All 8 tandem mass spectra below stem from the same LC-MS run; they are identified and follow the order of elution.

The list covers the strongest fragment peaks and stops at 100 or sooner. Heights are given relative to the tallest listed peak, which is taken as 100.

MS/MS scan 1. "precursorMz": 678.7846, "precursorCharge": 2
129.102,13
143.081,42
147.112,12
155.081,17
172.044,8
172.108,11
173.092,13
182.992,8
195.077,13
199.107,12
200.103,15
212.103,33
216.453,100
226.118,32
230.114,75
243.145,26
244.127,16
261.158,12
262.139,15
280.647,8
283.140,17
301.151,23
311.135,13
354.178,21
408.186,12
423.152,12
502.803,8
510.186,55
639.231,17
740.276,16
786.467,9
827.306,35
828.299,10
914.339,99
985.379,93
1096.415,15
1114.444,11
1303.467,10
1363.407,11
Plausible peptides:
* AATQASSTESC[+58.0055]DK 0.90
Fragment assignments: 129.10 = y1-H2O, 143.08 = b2, 147.11 = y1, 155.08 = int. AT-H2O, 172.11 = int. QA-CO, 173.09 = int. AT, 200.10 = int. QA, 212.10 = int. TQ-H2O, 226.12 = b3-H2O, 230.11 = int. TQ, 244.13 = b3, 262.14 = y2, 283.14 = int. ATQ-H2O, 301.15 = int. ATQ, 354.18 = b4-H2O, 423.15 = y3, 510.19 = y4, 639.23 = y5, 740.28 = y6, 827.31 = y7, 914.34 = y8, 985.38 = y9, 1096.42 = y10-NH3

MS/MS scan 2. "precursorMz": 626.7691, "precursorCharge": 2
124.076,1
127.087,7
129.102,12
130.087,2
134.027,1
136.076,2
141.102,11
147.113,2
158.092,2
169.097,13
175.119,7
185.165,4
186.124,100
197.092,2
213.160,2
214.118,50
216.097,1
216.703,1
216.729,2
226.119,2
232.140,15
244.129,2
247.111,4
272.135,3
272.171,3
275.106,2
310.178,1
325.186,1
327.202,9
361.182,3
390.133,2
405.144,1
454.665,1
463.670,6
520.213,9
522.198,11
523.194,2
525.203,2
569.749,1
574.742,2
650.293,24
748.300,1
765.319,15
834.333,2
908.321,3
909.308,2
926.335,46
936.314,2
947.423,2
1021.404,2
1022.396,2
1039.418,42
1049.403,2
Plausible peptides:
* NVIC[+58.0055]DKC[+58.0055]EGR 0.90
Fragment assignments: 158.09 = y1-NH3, 175.12 = y1, 185.17 = int. VI-CO, 186.12 = a2, 197.09 = b2-NH3, 213.16 = int. VI, 214.12 = b2, 232.14 = y2, 244.13 = int. DK, 247.11 = int. IC[+58.0055]-CO, 275.11 = int. IC[+58.0055], 310.18 = b3-NH3, 327.20 = b3, 361.18 = y3, 390.13 = int. IC[+58.0055]D, 405.14 = int. C[+58.0055]DK, 454.67 = y7-H2O 2+, 463.67 = y7 2+, 520.21 = y8 2+, 522.20 = y4, 569.75 = y9 2+, 650.29 = y5, 748.30 = y6-NH3, 765.32 = y6, 908.32 = y7-H2O, 909.31 = y7-NH3, 926.34 = y7, 1021.40 = b8, 1022.40 = y8-NH3, 1039.42 = y8

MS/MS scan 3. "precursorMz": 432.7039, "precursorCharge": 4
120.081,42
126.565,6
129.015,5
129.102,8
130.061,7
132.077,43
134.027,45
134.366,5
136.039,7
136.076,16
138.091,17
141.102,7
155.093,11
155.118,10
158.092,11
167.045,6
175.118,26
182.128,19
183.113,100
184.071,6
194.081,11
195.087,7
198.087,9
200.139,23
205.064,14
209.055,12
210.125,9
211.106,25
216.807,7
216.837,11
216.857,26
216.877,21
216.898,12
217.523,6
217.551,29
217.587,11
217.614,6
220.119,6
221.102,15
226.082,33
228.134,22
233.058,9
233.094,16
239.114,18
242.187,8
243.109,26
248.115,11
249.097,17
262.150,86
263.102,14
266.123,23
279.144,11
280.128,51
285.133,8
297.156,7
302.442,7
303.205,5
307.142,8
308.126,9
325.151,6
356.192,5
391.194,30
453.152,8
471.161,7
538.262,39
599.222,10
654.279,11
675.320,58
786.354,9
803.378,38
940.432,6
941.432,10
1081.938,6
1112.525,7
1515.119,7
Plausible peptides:
* LNQVC[+58.0055]ATHQHFESR 0.90
Fragment assignments: 120.08 = imm. F, 158.09 = y1-NH3, 175.12 = y1, 200.14 = a2, 210.13 = b2-H2O, 211.11 = b2-NH3, 228.13 = b2, 262.15 = y2, 356.19 = b3, 391.19 = y3, 471.16 = int. C[+58.0055]ATH, 538.26 = y4, 675.32 = y5, 786.35 = y6-NH3, 803.38 = y6, 940.43 = y7, 1112.53 = y9

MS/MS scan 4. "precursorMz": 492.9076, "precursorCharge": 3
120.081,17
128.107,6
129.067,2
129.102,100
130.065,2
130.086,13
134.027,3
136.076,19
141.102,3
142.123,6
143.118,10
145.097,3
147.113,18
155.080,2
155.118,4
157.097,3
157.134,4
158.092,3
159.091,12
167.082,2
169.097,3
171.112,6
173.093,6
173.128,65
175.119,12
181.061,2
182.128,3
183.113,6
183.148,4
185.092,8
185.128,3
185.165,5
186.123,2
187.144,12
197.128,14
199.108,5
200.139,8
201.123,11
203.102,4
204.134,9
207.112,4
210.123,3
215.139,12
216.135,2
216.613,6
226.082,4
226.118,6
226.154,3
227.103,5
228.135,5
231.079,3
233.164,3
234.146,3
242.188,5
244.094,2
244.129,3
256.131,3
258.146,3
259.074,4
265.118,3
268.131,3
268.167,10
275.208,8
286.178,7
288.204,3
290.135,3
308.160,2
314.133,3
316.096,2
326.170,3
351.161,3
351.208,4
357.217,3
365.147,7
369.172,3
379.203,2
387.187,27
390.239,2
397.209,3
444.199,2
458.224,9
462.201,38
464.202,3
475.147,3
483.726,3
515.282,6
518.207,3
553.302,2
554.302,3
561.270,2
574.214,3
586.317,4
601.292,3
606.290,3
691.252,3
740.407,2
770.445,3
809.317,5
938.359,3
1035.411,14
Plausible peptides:
* TVIKPESC[+58.0055]VPC[+58.0055]GK 0.90
Fragment assignments: 129.10 = y1-H2O, 130.09 = y1-NH3, 147.11 = y1, 173.13 = a2, 183.11 = b2-H2O, 186.12 = y2-H2O, 201.12 = b2, 204.13 = y2, 314.13 = int. PES, 316.10 = int. PC[+58.0055]G, 365.15 = y3, 462.20 = y4, 475.15 = int. PESC[+58.0055], 518.21 = y9 2+, 561.27 = y5, 574.21 = int. PESC[+58.0055]V, 809.32 = y7, 938.36 = y8, 1035.41 = y9

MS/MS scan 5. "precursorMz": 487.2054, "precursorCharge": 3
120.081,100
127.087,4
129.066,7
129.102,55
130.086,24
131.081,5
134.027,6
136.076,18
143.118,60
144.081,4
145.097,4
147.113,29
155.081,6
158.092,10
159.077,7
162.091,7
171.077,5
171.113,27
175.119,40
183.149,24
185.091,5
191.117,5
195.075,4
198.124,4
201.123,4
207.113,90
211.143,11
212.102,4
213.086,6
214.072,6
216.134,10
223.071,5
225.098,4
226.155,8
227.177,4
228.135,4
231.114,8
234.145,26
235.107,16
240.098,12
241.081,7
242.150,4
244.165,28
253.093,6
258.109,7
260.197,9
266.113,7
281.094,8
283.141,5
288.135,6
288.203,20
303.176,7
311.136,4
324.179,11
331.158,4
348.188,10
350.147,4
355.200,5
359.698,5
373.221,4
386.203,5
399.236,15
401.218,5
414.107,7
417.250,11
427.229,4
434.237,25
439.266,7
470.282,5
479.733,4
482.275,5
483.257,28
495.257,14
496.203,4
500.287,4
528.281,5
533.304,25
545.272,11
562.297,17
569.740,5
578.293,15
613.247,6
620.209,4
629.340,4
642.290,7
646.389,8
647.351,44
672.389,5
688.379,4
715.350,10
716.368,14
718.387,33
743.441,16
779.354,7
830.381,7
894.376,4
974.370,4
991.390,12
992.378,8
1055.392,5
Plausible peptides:
* VASFC[+58.0055]DHM[+15.9949]FNSK 0.90
Fragment assignments: 120.08 = imm. F, 129.10 = y1-H2O, 130.09 = y1-NH3, 143.12 = a2, 147.11 = y1, 171.11 = b2, 216.13 = y2-H2O, 234.15 = y2, 331.16 = y3-NH3, 348.19 = y3, 414.11 = int. C[+58.0055]DH, 495.26 = y4, 578.29 = y5-CH4SO, 642.29 = y5, 715.35 = y6-CH4SO, 779.35 = y6, 830.38 = y7-CH4SO, 894.38 = y7, 991.39 = y8-CH4SO, 1055.39 = y8

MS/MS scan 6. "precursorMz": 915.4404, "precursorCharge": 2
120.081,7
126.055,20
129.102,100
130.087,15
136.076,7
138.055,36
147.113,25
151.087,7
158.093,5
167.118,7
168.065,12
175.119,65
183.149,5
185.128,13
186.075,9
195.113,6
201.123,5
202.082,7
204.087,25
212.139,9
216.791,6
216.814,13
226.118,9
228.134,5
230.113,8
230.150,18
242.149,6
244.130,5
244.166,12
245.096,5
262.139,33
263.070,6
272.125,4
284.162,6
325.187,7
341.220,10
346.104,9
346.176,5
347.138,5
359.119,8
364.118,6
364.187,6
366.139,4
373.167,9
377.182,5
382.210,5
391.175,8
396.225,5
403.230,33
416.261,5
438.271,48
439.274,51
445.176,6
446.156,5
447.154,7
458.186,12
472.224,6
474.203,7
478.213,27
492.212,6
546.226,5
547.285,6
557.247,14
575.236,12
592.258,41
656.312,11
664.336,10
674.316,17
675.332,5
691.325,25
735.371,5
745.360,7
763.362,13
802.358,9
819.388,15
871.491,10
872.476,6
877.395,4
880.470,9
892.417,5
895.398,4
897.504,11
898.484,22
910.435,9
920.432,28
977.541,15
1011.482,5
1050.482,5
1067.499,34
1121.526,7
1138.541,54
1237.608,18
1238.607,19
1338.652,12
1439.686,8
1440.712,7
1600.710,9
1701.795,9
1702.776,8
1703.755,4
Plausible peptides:
* KTC[+58.0055]TTVAFTQVNSEDK 0.90
Fragment assignments: 120.08 = imm. F, 129.10 = y1-H2O, 130.09 = y1-NH3, 147.11 = y1, 212.14 = b2-H2O, 230.15 = b2, 244.13 = y2-H2O, 262.14 = y2, 346.10 = int. TC[+58.0055]T-H2O, 364.12 = int. TC[+58.0055]T, 373.17 = y3-H2O, 377.18 = int. FTQ, 474.20 = b4-H2O, 478.21 = y4, 492.21 = b4, 575.24 = y5-NH3, 592.26 = y5, 674.32 = b6-H2O, 691.33 = y6, 735.37 = a7, 745.36 = b7-H2O, 763.36 = b7, 802.36 = y7-NH3, 819.39 = y7, 892.42 = b8-H2O, 910.44 = b8, 920.43 = y8, 1011.48 = b9, 1050.48 = y9-NH3, 1067.50 = y9, 1121.53 = b10-H2O, 1138.54 = y10, 1237.61 = y11, 1238.61 = b11, 1338.65 = y12, 1439.69 = b13, 1600.71 = y14

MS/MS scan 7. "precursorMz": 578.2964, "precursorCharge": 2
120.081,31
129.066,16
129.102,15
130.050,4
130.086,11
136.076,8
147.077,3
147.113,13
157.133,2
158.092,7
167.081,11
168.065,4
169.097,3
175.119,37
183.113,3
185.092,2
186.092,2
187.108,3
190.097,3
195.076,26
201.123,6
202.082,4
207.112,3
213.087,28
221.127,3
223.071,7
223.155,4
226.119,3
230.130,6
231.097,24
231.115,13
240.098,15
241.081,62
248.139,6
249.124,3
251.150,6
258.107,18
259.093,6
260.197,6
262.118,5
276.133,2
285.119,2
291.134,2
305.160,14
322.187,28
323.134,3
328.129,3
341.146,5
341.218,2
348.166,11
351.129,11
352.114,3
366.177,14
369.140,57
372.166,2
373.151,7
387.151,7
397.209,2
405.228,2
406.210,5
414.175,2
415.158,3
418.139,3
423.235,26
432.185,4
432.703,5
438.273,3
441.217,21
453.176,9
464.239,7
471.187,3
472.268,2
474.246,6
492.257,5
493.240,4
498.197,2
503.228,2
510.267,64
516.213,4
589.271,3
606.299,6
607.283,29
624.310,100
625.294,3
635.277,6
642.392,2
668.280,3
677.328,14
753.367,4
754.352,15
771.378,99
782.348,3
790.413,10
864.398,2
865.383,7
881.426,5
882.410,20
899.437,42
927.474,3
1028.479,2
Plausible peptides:
* EVHLGAC[+58.0055]GALK 0.90
Fragment assignments: 129.10 = y1-H2O, 130.09 = y1-NH3, 147.11 = y1, 201.12 = a2, 260.20 = y2, 348.17 = b3-H2O, 366.18 = b3, 464.24 = y9 2+, 677.33 = y7, 790.41 = y8, 927.47 = y9
Further peaks fit a co-eluting peptide: EEQFNSTFR [z=2] - 175.12 = y1, 259.09 = b2, 322.19 = y2, 387.15 = b3, 423.24 = y3, 510.27 = y4, 624.31 = y5, 771.38 = y6, 899.44 = y7, 1028.48 = y8

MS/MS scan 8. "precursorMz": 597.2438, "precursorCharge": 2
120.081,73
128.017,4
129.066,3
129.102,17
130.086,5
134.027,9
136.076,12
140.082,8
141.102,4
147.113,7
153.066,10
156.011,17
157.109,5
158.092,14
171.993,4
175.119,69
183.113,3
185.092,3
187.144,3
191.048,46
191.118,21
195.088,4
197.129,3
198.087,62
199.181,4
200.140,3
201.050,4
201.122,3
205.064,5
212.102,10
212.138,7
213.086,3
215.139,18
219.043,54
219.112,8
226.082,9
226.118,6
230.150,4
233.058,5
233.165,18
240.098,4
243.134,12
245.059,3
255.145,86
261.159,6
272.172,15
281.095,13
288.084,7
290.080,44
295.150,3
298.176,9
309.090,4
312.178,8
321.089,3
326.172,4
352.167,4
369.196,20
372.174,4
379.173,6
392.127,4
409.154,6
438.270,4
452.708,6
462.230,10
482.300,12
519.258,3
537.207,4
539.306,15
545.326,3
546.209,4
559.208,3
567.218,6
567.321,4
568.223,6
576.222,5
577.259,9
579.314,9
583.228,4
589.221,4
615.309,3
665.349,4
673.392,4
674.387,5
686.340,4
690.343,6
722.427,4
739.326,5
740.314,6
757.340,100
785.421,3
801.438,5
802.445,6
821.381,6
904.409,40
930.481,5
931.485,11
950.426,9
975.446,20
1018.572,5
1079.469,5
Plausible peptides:
* GC[+58.0055]AFC[+58.0055]GGLGHR 0.90
Fragment assignments: 120.08 = imm. F, 157.11 = y1-H2O, 158.09 = y1-NH3, 175.12 = y1, 191.05 = a2, 191.12 = int. AF-CO, 195.09 = int. GH, 205.06 = int. C[+58.0055]A-CO, 219.04 = b2, 219.11 = int. AF, 233.06 = int. C[+58.0055]A, 281.10 = int. FC[+58.0055]-CO, 290.08 = b3, 295.15 = y2-NH3, 309.09 = int. FC[+58.0055], 312.18 = y2, 369.20 = y3, 379.17 = y7 2+, 452.71 = y8 2+, 539.31 = y5, 740.31 = y7-NH3, 757.34 = y7, 904.41 = y8, 975.45 = y9

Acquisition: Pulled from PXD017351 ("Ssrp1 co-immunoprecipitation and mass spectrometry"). The sample originates from Mus musculus. Experimental condition: strain: E14 embryonic stem cells; material: cells; treatment: control: 3HA tag only (empty pCAG-3HA); extract: anti-HA immunoprecipitation. Digestion was done with trypsin. Instrument: Q Exactive (fragmentation by HCD).